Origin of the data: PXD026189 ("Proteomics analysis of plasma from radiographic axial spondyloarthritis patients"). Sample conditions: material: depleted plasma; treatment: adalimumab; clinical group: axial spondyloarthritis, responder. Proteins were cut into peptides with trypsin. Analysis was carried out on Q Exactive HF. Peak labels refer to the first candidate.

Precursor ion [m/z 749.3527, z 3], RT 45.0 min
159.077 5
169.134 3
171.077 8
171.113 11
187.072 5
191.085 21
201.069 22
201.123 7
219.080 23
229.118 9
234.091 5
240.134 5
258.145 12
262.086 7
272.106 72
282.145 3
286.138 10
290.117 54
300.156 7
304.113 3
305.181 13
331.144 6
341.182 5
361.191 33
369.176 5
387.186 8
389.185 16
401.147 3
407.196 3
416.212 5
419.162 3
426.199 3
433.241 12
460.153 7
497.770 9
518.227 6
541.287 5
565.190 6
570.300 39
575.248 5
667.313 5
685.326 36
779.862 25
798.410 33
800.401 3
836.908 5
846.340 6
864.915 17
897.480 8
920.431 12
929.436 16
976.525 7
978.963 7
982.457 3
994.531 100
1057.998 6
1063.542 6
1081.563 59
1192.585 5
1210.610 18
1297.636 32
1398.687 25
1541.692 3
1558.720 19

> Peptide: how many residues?
The peptide is 21 residues long.

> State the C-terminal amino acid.
Lysine [K].

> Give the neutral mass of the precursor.
2245.036 Da, where the mass equals 3 times (m/z − 1.00728).

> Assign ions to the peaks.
[(159.077, "int(SA)"), (171.113, "int(AV)"), (187.072, "int(EG)"), (191.085, "a_2"), (201.069, "b_2-H2O"), (201.123, "int(VE-CO)"), (219.080, "b_2"), (229.118, "int(VE)"), (234.091, "int(C(+57.02)T-CO)"), (240.134, "int(SAV-H2O)"), (258.145, "int(SAV)"), (262.086, "int(C(+57.02)T)"), (272.106, "b_3-H2O"), (282.145, "int(AVE-H2O)"), (286.138, "int(VEG)"), (290.117, "b_3"), (300.156, "int(AVE)"), (304.113, "int(SES)"), (305.181, "y_3"), (331.144, "int(GIC(+57.02))"), (361.191, "a_4"), (387.186, "int(SAVE)"), (389.185, "b_4"), (416.212, "y_4-NH3"), (433.241, "y_4"), (497.770, "y_9++"), (518.227, "b_5"), (541.287, "y_10++"), (570.300, "y_5"), (575.248, "b_6"), (667.313, "y_6-H2O"), (685.326, "y_6"), (779.862, "y_14++"), (798.410, "y_7"), (864.915, "y_16++"), (897.480, "y_8"), (920.431, "y_17-H2O++"), (929.436, "y_17++"), (976.525, "y_9-H2O"), (978.963, "y_18++"), (994.531, "y_9"), (1057.998, "y_20++"), (1081.563, "y_10"), (1192.585, "y_11-H2O"), (1210.610, "y_11"), (1297.636, "y_12"), (1398.687, "y_13"), (1541.692, "y_14-NH3"), (1558.720, "y_14")]

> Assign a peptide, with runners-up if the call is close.
MSAVEGIC(+57.02)TSESPVIDHQGTK (99%)

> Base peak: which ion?
The peak at m/z 994.531 belongs to y_9, i.e. the last 9 residues (PVIDHQGTK), charge 1+.